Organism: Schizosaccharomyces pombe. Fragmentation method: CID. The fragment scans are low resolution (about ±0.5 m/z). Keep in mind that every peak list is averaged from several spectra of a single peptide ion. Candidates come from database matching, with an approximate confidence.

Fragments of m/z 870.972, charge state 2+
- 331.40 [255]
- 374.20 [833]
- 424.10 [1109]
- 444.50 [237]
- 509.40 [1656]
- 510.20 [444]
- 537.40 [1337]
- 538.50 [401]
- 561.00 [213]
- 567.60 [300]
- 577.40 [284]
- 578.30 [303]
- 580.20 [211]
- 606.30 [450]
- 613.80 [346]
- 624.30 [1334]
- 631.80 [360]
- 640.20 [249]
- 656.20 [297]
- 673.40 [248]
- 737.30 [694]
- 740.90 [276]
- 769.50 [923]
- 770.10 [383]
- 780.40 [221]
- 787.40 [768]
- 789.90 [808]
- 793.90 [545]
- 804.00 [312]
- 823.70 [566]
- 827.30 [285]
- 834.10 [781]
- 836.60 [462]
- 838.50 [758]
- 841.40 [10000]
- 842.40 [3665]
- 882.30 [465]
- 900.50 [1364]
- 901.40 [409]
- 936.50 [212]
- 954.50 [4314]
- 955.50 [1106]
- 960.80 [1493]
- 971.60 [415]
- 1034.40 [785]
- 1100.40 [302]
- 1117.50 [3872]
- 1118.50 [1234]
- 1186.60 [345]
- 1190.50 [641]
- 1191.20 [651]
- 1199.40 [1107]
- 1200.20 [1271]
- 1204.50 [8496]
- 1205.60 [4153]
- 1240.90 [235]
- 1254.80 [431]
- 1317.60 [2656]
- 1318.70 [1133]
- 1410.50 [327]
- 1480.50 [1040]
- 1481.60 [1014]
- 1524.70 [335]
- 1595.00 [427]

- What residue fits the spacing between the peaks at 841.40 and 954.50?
  Gap: 113.10 | Match: leucine or isoleucine (L/I) | Residue mass: 113.08

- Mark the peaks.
  331.40 y3 +LAK; 841.40 y7; 954.50 y8 +L; 1117.50 y9 +Y; 1204.50 y10 +S; 1317.60 y11 +I; 1480.50 y12 +Y; 740.90 y12(2+); 789.90 y13(2+) +P; 424.10 b3 +YPY; 537.40 b4 +I; 624.30 b5 +S; 787.40 b6 +Y; 900.50 b7 +L; 1410.50 b11; 936.50 y8-H2O; 1186.60 y10-H2O; 606.30 b5-H2O; 769.50 b6-H2O; 882.30 b7-H2O; 538.50 b4 M+1; 842.40 y7 M+1; 901.40 b7 M+1; 955.50 y8 M+1; 1118.50 y9 M+1; 1205.60 y10 M+1; 1318.70 y11 M+1; 1481.60 y12 M+1

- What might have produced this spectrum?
  YPYISYLPNWLLAK
Certainty: 99%